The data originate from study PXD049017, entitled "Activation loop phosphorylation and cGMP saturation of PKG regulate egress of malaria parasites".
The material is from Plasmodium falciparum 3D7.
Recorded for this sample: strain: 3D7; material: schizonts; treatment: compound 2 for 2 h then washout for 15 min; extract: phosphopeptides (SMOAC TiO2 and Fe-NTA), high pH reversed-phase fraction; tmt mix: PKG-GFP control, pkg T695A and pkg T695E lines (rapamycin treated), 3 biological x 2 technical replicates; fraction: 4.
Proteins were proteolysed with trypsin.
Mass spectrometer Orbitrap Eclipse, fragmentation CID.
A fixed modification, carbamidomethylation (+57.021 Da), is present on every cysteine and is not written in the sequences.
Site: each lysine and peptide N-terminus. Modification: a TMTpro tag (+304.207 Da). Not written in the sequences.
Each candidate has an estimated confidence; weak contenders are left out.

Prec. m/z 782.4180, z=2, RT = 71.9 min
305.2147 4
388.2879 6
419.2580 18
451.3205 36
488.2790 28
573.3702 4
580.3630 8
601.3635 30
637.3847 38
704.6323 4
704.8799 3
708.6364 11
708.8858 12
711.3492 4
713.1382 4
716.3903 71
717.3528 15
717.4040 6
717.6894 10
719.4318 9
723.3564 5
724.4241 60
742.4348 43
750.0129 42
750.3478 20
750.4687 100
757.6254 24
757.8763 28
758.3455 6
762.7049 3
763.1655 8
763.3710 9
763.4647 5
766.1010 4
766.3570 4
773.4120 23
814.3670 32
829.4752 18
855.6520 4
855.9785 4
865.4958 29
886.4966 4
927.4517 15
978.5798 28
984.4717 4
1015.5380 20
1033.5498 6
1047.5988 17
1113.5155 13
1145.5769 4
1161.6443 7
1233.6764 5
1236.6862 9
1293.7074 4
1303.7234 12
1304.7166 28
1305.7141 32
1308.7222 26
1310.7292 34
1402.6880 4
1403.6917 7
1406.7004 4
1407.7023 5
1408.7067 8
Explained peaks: 451.3205: y1 +K, 580.3630: y2 +E, 637.3847: y3 +G, 750.4687: y4 +L, 865.4958: y5 +D, 978.5798: y6 +I, 1145.5769: y7 +S(ph), 419.2580: b1 +N, 814.3670: b4 +S(ph)ID, 927.4517: b5 +L, 984.4717: b6 +G, 1113.5155: b7 +E, 1047.5988: y7-H3PO4, 488.2790: b2-H3PO4, 601.3635: b3-H3PO4, 716.3903: b4-H3PO4, 829.4752: b5-H3PO4, 886.4966: b6-H3PO4, 1015.5380: b7-H3PO4, 773.4120: p-H2O^2+, 305.2147: whole tag
Proposed sequence: NS(ph)IDLGEK
P(correct): 0.99
Modified residues: phosphorylation on S2 | Formula: C52[13C]14H113N12[15N]4O24P | Theoretical neutral mass: 1562.8202 Da | Explained intensity: 50% | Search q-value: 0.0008 | From protein: ubiquitinyl hydrolase 1 (PF3D7_1408700, Q8IM09) | Location: 4661-4668 | Order not shown by the fragments: none